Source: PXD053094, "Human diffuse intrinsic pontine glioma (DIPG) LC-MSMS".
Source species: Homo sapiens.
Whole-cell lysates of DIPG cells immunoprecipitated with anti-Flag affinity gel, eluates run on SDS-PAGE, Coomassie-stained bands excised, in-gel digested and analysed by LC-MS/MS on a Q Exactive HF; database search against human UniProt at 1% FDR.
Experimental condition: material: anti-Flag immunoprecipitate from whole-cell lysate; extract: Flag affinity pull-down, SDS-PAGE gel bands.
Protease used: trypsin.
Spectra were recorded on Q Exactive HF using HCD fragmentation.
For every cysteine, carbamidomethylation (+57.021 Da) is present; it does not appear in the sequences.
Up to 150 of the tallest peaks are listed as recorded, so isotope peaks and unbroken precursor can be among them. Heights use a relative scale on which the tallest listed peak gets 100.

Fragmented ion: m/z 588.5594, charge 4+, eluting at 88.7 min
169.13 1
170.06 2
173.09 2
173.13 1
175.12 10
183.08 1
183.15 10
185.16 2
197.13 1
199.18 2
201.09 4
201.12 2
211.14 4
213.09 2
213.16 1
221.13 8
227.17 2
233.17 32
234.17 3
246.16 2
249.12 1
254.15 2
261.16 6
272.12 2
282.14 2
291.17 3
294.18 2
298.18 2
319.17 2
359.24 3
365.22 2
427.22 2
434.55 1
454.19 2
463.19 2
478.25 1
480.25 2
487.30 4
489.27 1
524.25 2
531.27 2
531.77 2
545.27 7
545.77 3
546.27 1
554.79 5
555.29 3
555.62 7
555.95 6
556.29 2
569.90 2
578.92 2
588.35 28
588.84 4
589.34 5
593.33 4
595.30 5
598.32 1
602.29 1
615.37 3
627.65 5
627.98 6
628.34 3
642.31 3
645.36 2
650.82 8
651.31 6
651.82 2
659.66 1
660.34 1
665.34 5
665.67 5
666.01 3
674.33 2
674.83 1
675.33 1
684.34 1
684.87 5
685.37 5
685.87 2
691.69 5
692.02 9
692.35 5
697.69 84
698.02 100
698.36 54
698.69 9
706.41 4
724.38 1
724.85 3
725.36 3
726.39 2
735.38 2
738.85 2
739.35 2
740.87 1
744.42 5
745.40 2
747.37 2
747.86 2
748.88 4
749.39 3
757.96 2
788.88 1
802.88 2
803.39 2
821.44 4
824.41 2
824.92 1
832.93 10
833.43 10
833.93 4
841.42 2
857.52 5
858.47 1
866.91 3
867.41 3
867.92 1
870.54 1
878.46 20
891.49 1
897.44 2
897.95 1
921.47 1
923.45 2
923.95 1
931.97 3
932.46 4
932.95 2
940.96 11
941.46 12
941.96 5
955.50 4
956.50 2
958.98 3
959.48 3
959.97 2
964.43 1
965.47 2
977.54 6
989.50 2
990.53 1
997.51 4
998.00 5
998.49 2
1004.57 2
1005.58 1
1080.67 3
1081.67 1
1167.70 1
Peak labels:
y1	175.12
a2	233.17
a2 iso1	234.17
y2	246.16
b2	261.16
PVP internal	294.18
PLS internal	298.18
y3	359.24
PAPV internal	365.22
PLSE internal	427.22
y4	487.30
y5-NH3	598.32
y10++	602.29
y5	615.37
y11-NH3++	642.31
y11++	650.82
y13++	748.88
y15-NH3++	824.41
y15-NH3++ iso1	824.92
y15++	832.93
y15++ iso1	833.43
y15++ iso2	833.93
y16++	897.44
y16++ iso1	897.95
y17-H2O++	931.97
y17-NH3++	932.46
y17++	940.96
y17++ iso1	941.46
y17++ iso2	941.96
y18++	997.51
y18++ iso1	998.00
Sequences that fit:
- FIPLSEPAPVPPIPNEQQLAR + a calcium ion in place of two protons (+37.947 Da) (site open) (high)
Taxon: Homo sapiens
Neutral mass: 2350.208 Da